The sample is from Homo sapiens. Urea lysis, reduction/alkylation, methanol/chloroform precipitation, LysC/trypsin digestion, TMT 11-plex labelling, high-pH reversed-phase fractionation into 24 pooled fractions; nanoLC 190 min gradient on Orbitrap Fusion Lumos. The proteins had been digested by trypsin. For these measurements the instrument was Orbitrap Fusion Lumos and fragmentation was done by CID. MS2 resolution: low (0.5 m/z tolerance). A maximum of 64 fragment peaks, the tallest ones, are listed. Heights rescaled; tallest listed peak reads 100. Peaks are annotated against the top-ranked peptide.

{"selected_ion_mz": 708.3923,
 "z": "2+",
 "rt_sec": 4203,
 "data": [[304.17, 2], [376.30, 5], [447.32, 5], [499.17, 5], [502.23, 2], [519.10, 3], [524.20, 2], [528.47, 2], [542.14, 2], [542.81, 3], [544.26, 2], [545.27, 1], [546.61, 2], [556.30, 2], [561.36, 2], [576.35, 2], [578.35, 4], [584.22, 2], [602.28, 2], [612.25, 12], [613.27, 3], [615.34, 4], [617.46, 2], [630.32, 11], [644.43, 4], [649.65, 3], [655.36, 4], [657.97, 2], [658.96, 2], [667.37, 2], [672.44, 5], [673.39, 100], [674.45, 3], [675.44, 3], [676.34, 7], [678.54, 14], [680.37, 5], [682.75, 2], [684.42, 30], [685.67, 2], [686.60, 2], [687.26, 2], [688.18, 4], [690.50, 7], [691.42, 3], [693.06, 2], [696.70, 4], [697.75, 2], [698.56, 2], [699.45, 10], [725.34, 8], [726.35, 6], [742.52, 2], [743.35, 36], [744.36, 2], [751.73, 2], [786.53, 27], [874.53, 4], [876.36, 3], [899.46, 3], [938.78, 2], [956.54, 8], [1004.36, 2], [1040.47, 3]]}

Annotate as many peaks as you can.
376.30 -> y(1); 447.32 -> y(2); 576.35 -> y(3); 673.39 -> y(4); 786.53 -> y(5); 956.54 -> y(7); 542.81 -> y(8)++; 578.35 -> y(9)++; 630.32 -> b(6); 743.35 -> b(7); 1040.47 -> b(10); 655.36 -> y(4)-H2O; 499.17 -> b(5)-H2O; 612.25 -> b(6)-H2O; 725.34 -> b(7)-H2O; 304.17 -> a(3); 602.28 -> a(6); 699.45 -> precursor-H2O++; 674.45 -> y(4) 13C; 744.36 -> b(7) 13C

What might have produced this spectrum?
EMAQGLLPEAK(tmt)
Chance of being right: 0.99

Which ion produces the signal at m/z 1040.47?
It is b(10) at m/z 1040.47: the first 10 residues (EMAQGLLPEA), charge 1+.

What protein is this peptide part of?
Integrator complex subunit 11 (INTS11, Q5TA45), residues 464 to 474.